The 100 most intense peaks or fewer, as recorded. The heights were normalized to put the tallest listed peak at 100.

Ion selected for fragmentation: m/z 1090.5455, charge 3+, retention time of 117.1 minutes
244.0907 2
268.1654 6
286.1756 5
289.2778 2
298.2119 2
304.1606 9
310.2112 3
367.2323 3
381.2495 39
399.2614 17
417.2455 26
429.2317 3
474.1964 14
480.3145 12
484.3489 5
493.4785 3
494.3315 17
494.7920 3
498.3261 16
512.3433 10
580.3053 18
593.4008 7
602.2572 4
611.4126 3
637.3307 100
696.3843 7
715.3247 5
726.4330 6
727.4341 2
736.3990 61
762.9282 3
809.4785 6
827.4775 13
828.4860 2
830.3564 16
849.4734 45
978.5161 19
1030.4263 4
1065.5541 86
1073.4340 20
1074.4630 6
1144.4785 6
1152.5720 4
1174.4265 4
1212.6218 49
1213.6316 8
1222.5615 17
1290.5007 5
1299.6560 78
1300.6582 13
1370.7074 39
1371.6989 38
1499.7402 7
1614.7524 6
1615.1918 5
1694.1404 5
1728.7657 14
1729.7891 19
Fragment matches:
y_2: 304.16
y_3: 417.25
y_4: 580.31
y_5: 637.33
y_6: 736.40
y_7: 849.47
y_8: 978.52
y_9: 1065.55
y_10: 1212.62
y_11: 1299.66
y_12: 1370.71
y_13: 1499.74
b_3: 298.21
b_4: 399.26
b_5: 512.34
b_6: 611.41
b_7: 726.43
b_8: 827.48
b_4-18: 381.25
b_5-18: 494.33
b_6-18: 593.40
b_8-18: 809.48
a_5: 484.35
int. DQ: 244.09
int. ALT-18: 268.17
int. ALT: 286.18
int. TIVD: 429.23
int. PGFGD: 474.20
int. PGFGDQ: 602.26
b_7 13C: 727.43
b_8 13C: 828.49
y_10 13C: 1213.63
y_11 13C: 1300.66
y_12 13C: 1371.70
Sequence: IALTIVDTPGFGDQIDNEASFSEIVGYLER - 0.99
Modified residues: none | Elemental formula: C146H225N35O50 | Mass error: +0.2 ppm | Explained intensity: 80% | Cleavages seen: 18 of 29 | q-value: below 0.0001 | Taxon: Sordaria macrospora | Order taken from the database: I1-L3, P9-N17, E29-R30

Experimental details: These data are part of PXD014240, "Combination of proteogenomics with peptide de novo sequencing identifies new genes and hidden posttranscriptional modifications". Taxonomy: Sordaria macrospora. Sample details: strain: R19027 (wild type); genotype: wild type; genome: PRJNA391581; material: mycelium; time: 7 days; medium: BMM liquid medium; method: trypsin digestion, pH 8. Protein digestion was performed with trypsin.